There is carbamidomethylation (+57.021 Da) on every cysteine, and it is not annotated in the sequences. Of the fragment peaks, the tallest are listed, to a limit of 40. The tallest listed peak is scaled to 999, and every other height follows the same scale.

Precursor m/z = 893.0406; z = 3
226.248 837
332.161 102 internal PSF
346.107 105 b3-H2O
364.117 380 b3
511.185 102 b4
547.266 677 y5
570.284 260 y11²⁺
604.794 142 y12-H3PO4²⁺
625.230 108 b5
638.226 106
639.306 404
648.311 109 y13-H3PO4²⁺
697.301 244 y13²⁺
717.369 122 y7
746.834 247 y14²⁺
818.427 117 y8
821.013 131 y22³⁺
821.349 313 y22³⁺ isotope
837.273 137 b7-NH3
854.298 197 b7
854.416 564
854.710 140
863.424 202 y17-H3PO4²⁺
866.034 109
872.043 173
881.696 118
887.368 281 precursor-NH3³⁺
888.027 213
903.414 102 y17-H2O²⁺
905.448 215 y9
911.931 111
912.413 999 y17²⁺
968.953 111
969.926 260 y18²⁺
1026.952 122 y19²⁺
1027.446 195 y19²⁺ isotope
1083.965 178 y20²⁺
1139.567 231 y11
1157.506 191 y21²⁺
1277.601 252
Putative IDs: {"TDM[+15.9949]FNNDPSFVSS[+79.9663]PHSTGIPGSMR": 0.95}
PTMs: oxidation on M3 and phosphorylation on S13; Explained intensity: 67%; Backbone bonds with an ion: 13 of 23; Residues the ladder does not order: T1-D2, P8-F10, S12-S13, P14-H15, G18-I19, P20-R24

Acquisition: Organism of origin: Arabidopsis thaliana. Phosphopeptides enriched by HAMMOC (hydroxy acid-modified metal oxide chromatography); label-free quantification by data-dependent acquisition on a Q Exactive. Sample details: strain: Col-0; genotype: wild type; material: root; treatment: abscisic acid (ABA); dose: 50 µM; time: 0 min; extract: phosphopeptide enrichment (HAMMOC). The protease here was trypsin. Run on Q Exactive, fragmented with HCD.